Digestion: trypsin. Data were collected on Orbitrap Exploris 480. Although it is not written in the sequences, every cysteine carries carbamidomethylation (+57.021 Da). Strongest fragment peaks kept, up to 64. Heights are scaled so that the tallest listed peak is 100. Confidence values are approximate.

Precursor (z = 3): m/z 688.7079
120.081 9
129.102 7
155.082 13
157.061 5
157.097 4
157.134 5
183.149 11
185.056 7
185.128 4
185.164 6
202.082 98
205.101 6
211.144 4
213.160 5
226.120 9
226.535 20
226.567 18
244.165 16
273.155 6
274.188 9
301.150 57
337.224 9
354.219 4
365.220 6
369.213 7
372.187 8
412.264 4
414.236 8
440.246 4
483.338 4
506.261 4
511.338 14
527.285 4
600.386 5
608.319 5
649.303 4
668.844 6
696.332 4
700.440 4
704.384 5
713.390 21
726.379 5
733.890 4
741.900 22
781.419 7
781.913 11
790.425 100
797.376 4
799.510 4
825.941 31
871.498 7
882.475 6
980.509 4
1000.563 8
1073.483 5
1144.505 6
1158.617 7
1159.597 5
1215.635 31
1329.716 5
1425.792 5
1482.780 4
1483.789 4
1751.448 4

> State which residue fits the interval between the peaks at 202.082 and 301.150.
The gap is 99.068, which matches valine (V), residue mass 99.068.

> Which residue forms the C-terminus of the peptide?
Lysine, written K.

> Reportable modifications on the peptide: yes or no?
Nope.

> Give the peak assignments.
ion	m/z
y2+ +PK	244.165
y5+ +RLS	600.386
y8+ +GVD	871.498
y11+ +GTE	1158.617
y12+ +G	1215.635
y12++	608.319
y14++ +PI	713.390
y15+ +G	1482.780
y15++	741.900
y16++ +P	790.425
y17++ +A	825.941
y18++ +I	882.475
b2+ +SN	202.082
b3+ +V	301.150
b4+ +I	414.236
y1-H2O+	129.102
y3-H2O++	157.097
y14-H2O++	704.384
y16-H2O++	781.419
y16-NH3++	781.913
b2-NH3+	185.056
a3+	273.155
internal-PG	155.082
internal-IA-CO	157.134
internal-PI-CO	183.149
internal-IA	185.128
internal-VI-CO	185.164
internal-PI	211.144
internal-VI	213.160
internal-APG	226.120
internal-PGPI	365.220
y15+ isotope	1483.789

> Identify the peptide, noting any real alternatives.
SNVIAPGPIGGTEGVDRLSPK [99%]